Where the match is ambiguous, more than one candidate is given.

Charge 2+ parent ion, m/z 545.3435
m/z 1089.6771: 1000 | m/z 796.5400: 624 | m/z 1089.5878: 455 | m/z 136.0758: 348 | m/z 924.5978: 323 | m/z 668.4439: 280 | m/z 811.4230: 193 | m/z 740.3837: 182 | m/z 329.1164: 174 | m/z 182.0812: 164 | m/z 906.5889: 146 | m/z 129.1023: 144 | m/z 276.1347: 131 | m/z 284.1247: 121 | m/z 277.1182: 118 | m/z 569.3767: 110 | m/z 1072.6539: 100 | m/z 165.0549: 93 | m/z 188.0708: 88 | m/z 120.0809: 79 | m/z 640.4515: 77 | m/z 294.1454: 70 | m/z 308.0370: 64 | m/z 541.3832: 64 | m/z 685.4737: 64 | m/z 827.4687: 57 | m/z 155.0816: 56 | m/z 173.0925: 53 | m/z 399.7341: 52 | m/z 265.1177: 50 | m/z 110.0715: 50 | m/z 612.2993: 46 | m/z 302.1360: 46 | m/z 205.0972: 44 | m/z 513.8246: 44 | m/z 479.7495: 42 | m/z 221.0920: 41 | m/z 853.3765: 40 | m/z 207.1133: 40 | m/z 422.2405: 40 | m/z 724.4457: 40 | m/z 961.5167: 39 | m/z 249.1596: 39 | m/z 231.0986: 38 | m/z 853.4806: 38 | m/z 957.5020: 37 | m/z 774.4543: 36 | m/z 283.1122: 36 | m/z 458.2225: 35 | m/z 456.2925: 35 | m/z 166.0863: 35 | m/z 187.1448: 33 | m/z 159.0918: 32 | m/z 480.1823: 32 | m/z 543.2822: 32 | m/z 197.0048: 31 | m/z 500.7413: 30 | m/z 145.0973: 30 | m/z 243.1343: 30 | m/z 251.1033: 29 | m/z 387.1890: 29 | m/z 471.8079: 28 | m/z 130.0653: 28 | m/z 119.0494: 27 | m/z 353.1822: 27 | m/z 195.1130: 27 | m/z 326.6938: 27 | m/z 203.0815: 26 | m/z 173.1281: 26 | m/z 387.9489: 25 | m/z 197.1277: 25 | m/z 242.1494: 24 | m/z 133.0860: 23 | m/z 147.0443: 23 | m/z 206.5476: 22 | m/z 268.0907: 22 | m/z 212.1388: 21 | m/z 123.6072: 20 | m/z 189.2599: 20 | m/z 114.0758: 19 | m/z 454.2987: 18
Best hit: RSLVLVKQF, high
Modifications: none
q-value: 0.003
Source protein: Uridine diphosphate glucose pyrophosphatase NUDT14 (NUDT14, O95848)
Protein positions: 53-61
Organism: Homo sapiens
Precursor neutral mass: 1088.672 Da
Assignments:
| m/z | ion |
|---|---|
| 166.0863 | y1 |
| 294.1454 | y2 |
| 422.2405 | y3 |
| 456.2925 | b4 |
| 569.3767 | b5 |
| 668.4439 | b6 |
| 796.5400 | b7 |
| 924.5978 | b8 |
| 276.1347 | y2-H2O |
| 277.1182 | y2-NH3 |
| 906.5889 | b8-H2O |
| 541.3832 | a5 |
| 640.4515 | a6 |
| 1089.6771 | prec |
| 120.0809 | imm. F |

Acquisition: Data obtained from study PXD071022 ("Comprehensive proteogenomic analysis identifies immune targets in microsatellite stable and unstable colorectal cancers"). Sample organism: Homo sapiens. Sample conditions: material: primary tumor tissue (colon); clinical group: colorectal adenocarcinoma; extract: HLA class I peptides (W6/32 immunoprecipitation). No protease was added before measurement. Measured on Orbitrap Ascend.